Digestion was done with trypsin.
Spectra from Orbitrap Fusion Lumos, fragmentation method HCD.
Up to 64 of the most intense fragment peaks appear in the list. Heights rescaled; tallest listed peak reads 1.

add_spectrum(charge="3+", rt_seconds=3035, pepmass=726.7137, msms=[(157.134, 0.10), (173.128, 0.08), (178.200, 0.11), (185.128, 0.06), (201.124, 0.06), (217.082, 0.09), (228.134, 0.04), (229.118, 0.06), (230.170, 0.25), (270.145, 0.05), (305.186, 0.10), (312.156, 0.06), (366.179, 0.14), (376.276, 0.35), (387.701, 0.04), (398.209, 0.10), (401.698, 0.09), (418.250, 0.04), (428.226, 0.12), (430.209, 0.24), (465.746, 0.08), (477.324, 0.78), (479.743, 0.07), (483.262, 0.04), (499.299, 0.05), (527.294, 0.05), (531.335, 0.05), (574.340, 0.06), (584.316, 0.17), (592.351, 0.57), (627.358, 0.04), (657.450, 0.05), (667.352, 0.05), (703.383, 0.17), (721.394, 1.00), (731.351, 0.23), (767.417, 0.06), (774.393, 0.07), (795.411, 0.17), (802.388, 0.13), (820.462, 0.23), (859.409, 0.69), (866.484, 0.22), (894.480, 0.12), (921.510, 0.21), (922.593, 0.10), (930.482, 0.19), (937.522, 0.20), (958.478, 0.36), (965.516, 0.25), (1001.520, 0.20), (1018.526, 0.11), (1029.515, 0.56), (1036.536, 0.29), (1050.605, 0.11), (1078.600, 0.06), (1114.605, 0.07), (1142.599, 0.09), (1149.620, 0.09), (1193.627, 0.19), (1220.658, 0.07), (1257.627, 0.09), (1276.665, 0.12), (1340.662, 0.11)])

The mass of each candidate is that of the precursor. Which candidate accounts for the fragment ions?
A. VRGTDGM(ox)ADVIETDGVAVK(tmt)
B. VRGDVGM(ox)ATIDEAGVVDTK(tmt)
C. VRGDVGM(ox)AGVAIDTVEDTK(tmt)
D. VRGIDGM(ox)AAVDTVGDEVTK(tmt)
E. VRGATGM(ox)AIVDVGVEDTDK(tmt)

Choice C (VRGDVGM(ox)AGVAIDTVEDTK(tmt)).

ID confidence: very strong
Interpreted peaks:
y1: 376.276
y2: 477.324
y3: 592.351
y4: 721.394
y5: 820.462
y6: 921.510
y7: 1036.536
y8: 1149.620
y9: 1220.658
b4: 428.226
b5: 527.294
b6: 584.316
b7: 731.351
b7^2+: 366.179
b8: 802.388
b8^2+: 401.698
b9: 859.409
b9^2+: 430.209
b10: 958.478
b10^2+: 479.743
b11: 1029.515
b12: 1142.599
b13: 1257.627
y3-H2O: 574.340
y4-H2O: 703.383
y7-H2O: 1018.526
b7-CH4SO: 667.352
b9-CH4SO: 795.411
b10-CH4SO: 894.480
b11-CH4SO: 965.516
b12-CH4SO: 1078.600
b13-CH4SO: 1193.627
b14-H2O: 1340.662
a5: 499.299
a8: 774.393
a10: 930.482
a11: 1001.520
a12: 1114.605
AI-CO internal: 157.134
TV-CO internal: 173.128
AI internal: 185.128
TV internal: 201.124
DT internal: 217.082
AGV internal: 228.134
ID internal: 229.118
intact tag: 230.170